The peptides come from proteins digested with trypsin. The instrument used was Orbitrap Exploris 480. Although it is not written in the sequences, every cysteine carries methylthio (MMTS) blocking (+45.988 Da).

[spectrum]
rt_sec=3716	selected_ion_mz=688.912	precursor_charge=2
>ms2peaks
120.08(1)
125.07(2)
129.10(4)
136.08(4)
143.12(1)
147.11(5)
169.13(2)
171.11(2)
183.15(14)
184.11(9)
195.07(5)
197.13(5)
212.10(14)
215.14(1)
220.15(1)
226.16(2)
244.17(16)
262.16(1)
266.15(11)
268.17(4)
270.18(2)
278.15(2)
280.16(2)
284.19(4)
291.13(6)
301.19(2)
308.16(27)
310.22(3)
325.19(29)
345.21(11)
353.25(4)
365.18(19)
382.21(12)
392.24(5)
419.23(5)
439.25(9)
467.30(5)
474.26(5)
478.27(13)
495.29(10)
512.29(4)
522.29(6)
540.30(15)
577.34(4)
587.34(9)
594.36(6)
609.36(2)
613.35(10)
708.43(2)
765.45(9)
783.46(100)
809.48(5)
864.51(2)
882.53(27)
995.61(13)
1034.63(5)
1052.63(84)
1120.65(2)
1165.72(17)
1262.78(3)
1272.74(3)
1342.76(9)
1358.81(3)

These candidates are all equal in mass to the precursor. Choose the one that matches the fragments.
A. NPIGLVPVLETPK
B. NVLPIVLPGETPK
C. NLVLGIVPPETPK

The answer is NPIGLVPVLETPK, option A. A count of matched b and y ions gives 16 for A, 4 for B and 4 for C.

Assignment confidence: 0.99
Explained peaks:
mz,ion
783.46,y7
1052.63,y10
325.19,b3
308.16,b3-NH3
882.53,y8
365.18,b4-NH3
1165.72,y11
244.17,y2
540.30,internal PVLET
212.10,b2
478.27,b5-NH3
995.61,y9
382.21,b4
345.21,y3
495.29,b5
439.25,internal PVLE
184.11,a2
765.45,y7-H2O
587.34,y5
594.36,b6
197.13,internal VP
474.26,y4
1034.63,y10-H2O
195.07,b2-NH3
467.30,a5
392.24,y7²⁺
284.19,internal IGL
577.34,b6-NH3
268.17,internal PIG
129.10,y1-H2O
1262.78,y12
169.13,internal VP-CO
226.16,y2-H2O
171.11,internal IG
864.51,y8-H2O
270.18,internal GLV
143.12,internal IG-CO